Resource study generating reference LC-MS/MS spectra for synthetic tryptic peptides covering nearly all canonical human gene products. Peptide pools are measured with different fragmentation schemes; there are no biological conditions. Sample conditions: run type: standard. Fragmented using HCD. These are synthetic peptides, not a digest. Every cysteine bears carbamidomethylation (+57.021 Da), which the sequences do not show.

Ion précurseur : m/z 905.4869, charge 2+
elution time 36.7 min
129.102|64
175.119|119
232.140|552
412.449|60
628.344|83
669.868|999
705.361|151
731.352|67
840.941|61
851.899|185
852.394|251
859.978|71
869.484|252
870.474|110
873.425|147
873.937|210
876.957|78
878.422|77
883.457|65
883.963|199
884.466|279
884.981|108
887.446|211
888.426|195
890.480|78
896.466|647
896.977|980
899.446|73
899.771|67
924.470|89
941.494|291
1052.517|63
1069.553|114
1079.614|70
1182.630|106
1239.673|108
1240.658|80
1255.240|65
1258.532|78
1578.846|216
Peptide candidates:
1) VGSLDRLQPICPIEGR (prob. 99%)
PTMs: only the fixed ones; Elemental formula: C77H132N24O24S; Theoretical neutral mass: 1808.9567 Da; Explained intensity: 54%; Precursor neutral mass: 1808.959 Da
Peak assignments:
| m/z | ion |
|---|---|
| 129.10 | a(2) |
| 175.12 | y(1) |
| 232.14 | y(2) |
| 628.34 | b(6) |
| 669.87 | y(11)++ |
| 731.35 | y(6) |
| 869.48 | b(8) |
| 896.98 | precursor-NH3++ |
| 924.47 | y(8)-NH3 |
| 941.49 | y(8) |
| 1052.52 | y(9)-NH3 |
| 1069.55 | y(9) |
| 1079.61 | b(10) |
| 1182.63 | y(10) |
| 1239.67 | b(11) |
| 1578.85 | b(14) |